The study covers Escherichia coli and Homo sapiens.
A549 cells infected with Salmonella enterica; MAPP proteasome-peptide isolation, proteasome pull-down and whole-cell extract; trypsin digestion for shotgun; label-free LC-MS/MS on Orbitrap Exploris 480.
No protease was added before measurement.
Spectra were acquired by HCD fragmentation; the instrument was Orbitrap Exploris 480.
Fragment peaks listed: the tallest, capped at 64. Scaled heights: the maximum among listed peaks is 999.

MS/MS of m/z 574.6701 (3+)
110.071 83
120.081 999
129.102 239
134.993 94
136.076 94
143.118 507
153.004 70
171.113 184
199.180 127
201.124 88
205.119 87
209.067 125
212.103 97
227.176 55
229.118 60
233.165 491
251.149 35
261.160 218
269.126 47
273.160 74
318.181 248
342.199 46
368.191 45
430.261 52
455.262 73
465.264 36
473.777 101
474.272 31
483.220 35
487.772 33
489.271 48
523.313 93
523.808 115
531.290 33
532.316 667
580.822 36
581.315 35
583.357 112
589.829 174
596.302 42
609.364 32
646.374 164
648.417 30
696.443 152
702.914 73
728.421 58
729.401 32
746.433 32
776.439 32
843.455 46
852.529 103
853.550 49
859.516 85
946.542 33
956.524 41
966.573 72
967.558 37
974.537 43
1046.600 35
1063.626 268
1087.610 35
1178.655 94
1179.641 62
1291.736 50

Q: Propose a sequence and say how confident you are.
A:
#1 GLFIIDPNGVIKHLSV 99%

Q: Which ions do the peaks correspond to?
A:
110.07 immonium H
120.08 immonium F
143.12 a2
171.11 b2
199.18 int(II-CO)
201.12 int(LS)
205.12 y2
212.10 int(PN)
227.18 int(II)
229.12 int(ID)
233.17 int(LF-CO)
251.15 int(HL)
261.16 int(LF)
269.13 int(PNG)
318.18 b3
368.19 int(PNGV)
455.26 y4
489.27 int(FIID)
523.31 y10-H2O(2+)
523.81 y10-NH3(2+)
532.32 y10(2+)
580.82 y11-H2O(2+)
581.32 y11-NH3(2+)
583.36 y5
589.83 y11(2+)
646.37 y12(2+)
696.44 y6
852.53 y8
966.57 y9
1046.60 y10-NH3
1063.63 y10
1178.66 y11
1291.74 y12